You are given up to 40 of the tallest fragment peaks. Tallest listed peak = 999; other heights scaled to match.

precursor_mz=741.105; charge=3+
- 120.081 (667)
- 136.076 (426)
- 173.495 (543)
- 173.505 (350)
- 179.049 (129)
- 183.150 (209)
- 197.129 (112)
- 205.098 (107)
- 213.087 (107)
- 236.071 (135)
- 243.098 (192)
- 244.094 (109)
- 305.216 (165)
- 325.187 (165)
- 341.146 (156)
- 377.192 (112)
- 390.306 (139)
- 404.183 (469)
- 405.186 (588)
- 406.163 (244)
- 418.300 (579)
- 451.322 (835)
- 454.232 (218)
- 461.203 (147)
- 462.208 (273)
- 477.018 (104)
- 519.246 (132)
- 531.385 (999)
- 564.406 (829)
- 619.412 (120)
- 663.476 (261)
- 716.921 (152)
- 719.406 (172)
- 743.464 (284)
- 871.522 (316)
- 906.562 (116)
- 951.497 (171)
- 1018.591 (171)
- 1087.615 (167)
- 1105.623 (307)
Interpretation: [TMTpro]-ILPDQFSPLNEVLK[TMTpro] - high
Modifications: a TMTpro tag on the N-terminus and a TMTpro tag on K14
Molecular formula: C91[13C]14H171N19[15N]4O28
Calculated mass: 2220.3015 Da
Share of listed intensity explained: 57%
Bonds covered: 10 of 13
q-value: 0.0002
From protein: DmX-like protein 1 (Dmxl1, Q6PNC0)
Position in protein: 2993-3006
Protein's organism: Mus musculus
Residues whose order the peaks leave open: P3-D4, P8-L9, N10-E11
Peak assignments:
m/z 451.322: y1
m/z 564.406: y2
m/z 663.476: y3
m/z 906.562: y5
m/z 418.300: b1
m/z 531.385: b2
m/z 743.464: b4
m/z 871.522: b5
m/z 1018.591: b6
m/z 1105.623: b7
m/z 1087.615: b7-H2O
m/z 390.306: a1
m/z 213.087: int(PD)
m/z 244.094: int(DQ)
m/z 325.187: int(PLN)
m/z 341.146: int(PDQ)
m/z 454.232: int(LPDQ)
m/z 120.081: F immonium
m/z 305.216: cleaved tag

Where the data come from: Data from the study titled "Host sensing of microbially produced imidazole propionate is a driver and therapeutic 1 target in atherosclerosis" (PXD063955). The sample was prepared from Mus musculus. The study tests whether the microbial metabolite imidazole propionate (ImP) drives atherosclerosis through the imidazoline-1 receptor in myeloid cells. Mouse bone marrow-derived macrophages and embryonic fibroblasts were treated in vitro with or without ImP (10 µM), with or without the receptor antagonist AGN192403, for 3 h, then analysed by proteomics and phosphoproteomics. Digestion enzyme: trypsin. Instrument used: Orbitrap Fusion. Fragmentation used: HCD.